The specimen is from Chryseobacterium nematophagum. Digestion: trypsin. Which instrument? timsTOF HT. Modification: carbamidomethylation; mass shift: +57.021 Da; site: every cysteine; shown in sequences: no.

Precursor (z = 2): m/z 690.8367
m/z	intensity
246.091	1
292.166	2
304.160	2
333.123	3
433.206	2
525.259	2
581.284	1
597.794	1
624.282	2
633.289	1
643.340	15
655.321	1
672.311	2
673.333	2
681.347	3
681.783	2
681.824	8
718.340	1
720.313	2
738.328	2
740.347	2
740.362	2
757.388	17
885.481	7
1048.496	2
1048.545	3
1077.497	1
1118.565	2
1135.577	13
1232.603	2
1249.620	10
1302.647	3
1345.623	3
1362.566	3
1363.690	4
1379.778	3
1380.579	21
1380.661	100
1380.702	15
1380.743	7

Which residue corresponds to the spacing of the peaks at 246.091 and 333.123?
A difference of 87.032 is observed; it matches serine (S), residue mass 87.032.

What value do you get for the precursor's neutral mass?
1379.659 Da = 2 × (m/z − 1.00728).

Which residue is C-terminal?
Arginine (R)

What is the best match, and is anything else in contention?
#1 MNSYKNPLEER, high, 99%

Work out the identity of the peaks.
precursor at 1380.661, y(6) at 757.388, y(5) at 643.340, y(9) at 1135.577, y(10) at 1249.620, precursor-H2O++ at 681.824, y(7) at 885.481, b(3) at 333.123, y(8) at 1048.545, y(2) at 304.160, b(6) at 738.328, b(6)-H2O at 720.313, b(5) at 624.282, y(10)-NH3 at 1232.603, y(6)-NH3 at 740.362, y(9)-NH3 at 1118.565, y(3) at 433.206, b(9) at 1077.497, b(2) at 246.091

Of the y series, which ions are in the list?
y2, y3, y5, y6, y7, y8, y9 and y10.

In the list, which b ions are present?
b2, b3, b5, b6 and b9.

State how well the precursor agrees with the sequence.
Calculated m/z 690.8325 implies an error of +6.2 ppm.